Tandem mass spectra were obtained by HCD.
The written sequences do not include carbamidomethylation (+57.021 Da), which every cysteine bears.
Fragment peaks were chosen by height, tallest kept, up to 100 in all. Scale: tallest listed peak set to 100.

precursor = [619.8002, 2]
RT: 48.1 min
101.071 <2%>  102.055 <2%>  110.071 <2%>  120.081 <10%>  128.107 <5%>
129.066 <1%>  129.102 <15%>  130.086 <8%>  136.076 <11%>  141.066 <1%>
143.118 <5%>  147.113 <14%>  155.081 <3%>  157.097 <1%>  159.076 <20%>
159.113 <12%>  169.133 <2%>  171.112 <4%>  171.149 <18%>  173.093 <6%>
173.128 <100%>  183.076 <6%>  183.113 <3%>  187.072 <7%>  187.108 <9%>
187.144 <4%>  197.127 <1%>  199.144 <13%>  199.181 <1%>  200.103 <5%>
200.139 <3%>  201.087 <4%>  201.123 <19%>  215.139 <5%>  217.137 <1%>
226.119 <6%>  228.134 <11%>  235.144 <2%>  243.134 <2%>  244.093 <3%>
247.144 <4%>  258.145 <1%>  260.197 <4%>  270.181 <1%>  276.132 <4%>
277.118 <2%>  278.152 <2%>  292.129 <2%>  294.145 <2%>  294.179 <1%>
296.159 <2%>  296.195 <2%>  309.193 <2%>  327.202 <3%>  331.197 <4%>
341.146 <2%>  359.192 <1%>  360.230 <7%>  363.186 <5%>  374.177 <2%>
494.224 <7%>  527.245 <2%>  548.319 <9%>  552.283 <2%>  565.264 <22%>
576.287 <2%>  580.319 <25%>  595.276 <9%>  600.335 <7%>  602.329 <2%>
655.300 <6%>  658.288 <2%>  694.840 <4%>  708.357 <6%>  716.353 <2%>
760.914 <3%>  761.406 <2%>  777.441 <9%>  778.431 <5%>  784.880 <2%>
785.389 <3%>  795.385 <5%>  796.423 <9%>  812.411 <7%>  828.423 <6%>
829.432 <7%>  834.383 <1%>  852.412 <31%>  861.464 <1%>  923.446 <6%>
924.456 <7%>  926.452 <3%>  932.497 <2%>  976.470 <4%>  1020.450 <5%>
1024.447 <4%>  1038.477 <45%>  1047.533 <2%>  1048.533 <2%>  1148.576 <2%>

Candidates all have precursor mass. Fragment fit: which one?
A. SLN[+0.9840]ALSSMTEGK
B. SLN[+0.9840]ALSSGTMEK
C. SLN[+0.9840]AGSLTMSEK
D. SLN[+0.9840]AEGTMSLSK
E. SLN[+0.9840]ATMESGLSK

Result: C, SLN[+0.9840]AGSLTMSEK.

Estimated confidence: almost certain, 99%
Fragment matches: 147.113 (y1); 363.186 (y3); 494.224 (y4); 595.276 (y5); 708.357 (y6); 795.385 (y7); 852.412 (y8); 923.446 (y9); 1038.477 (y10); 576.287 (y11^2); 201.123 (b2); 129.102 (y1-H2O); 130.086 (y1-NH3); 258.145 (y2-H2O); 1020.450 (y10-H2O); 183.113 (b2-H2O); 173.128 (a2); 244.093 (int(N[+0.9840]AG)); 359.192 (int(GSLT)); 102.055 (E immonium); 924.456 (y9 M+1)